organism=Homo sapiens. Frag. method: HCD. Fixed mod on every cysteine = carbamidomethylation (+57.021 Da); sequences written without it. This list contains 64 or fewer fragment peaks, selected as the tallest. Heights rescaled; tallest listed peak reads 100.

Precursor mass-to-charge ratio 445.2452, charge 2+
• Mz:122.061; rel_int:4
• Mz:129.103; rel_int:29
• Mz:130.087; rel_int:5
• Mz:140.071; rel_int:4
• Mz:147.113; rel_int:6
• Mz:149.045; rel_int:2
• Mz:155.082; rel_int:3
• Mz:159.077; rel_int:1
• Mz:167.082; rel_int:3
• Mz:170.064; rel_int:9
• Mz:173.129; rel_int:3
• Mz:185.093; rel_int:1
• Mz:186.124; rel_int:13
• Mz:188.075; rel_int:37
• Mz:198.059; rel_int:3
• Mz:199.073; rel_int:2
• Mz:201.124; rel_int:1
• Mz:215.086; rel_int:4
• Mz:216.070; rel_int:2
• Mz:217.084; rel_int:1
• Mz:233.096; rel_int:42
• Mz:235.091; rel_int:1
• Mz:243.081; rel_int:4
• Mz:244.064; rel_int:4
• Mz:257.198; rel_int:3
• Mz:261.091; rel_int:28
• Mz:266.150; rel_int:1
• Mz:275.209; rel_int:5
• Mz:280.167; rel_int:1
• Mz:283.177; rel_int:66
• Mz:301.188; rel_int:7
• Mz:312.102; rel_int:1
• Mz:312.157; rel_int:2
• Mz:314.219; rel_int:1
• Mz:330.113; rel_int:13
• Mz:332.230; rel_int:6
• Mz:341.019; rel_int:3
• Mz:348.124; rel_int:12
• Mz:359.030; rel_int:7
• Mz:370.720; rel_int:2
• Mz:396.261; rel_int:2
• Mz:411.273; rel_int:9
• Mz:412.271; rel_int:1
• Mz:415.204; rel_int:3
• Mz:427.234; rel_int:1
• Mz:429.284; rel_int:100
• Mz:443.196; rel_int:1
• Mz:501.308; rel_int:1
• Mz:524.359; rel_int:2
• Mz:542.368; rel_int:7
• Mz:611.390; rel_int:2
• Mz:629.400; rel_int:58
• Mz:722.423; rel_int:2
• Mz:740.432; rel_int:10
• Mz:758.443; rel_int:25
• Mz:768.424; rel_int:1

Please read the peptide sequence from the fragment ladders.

Precursor m/z = 445.2452, charge = 2+, neutral mass = 888.476 Da.

Stepping through the y ions from the C-terminus, beginning from water plus a proton (19.018):
y1 147.113: +128.095 = K
y2 275.209: +128.096 = K
y3 332.230: +57.021 = G
y4 429.284: +97.054 = P
y5 542.368: +113.084 = L/I
y6 629.400: +87.032 = S
y7 758.443: +129.043 = E
Between the last y ion and the whole peptide (MH+): 131.04 = M

b series, N-terminal end first, starting from the mass of a proton (1.007):
b2 261.091: +260.084 = possibly E + M
b3 348.124: +87.033 = S

The peptide matched here is MESLPGKK; its mass is calculated as 888.474 Da. These steps cannot tell L from I.

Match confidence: almost certain, 99%
Peak assignments: y1-H2O = 129.103, y1-NH3 = 130.087, y1 = 147.113, PG internal = 155.082, SL-CO internal = 173.129, GK internal = 186.124, ES-H2O internal = 199.073, SL internal = 201.124, ES internal = 217.084, a2 = 233.096, b2-H2O = 243.081, y2-H2O = 257.198, b2 = 261.091, y2 = 275.209, PGK internal = 283.177, y3-H2O = 314.219, b3-H2O = 330.113, y3 = 332.230, b3 = 348.124, y7-H2O²⁺ = 370.720, LPGK internal = 396.261, y4-H2O = 411.273, y4 = 429.284, b4-H2O = 443.196, y5 = 542.368, y6-H2O = 611.390, y6 = 629.400, y7-H2O = 740.432, y7 = 758.443